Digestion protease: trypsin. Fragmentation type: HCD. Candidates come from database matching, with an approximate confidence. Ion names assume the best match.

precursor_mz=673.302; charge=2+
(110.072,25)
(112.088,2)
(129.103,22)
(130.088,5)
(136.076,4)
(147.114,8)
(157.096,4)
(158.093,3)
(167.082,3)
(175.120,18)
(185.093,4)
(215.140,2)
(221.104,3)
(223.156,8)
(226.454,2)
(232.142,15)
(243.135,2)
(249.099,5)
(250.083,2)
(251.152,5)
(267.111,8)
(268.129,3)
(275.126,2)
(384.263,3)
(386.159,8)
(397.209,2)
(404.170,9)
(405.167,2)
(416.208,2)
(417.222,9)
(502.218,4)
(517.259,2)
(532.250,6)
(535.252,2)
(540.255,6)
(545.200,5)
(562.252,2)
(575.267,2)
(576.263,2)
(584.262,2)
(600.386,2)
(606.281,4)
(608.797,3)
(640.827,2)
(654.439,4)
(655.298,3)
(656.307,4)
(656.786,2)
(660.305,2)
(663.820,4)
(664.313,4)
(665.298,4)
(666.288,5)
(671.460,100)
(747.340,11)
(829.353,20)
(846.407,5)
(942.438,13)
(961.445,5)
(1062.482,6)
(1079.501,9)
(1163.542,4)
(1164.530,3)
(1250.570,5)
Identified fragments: 175.120 -> y1 +R; 232.142 -> y2 +G; 535.252 -> y5 +TSD; 268.129 -> y5(2+); 666.288 -> y6 +M; 829.353 -> y7 +Y; 942.438 -> y8 +I; 1079.501 -> y9 +H; 540.255 -> y9(2+); 267.111 -> b2 +EH; 404.170 -> b3 +H; 517.259 -> b4 +I; 158.093 -> y1-NH3; 1062.482 -> y9-NH3; 249.099 -> b2-H2O; 386.159 -> b3-H2O; 110.072 -> immonium H; 112.088 -> immonium R-NH3; 136.076 -> immonium Y
Best hit: EHHIYMTSDGR, 0.99
Modified residues: none
Elemental formula: C56H84N18O19S
Explained intensity: 36%
Cleavages seen: 7 of 10
Observed mass: 1344.589 Da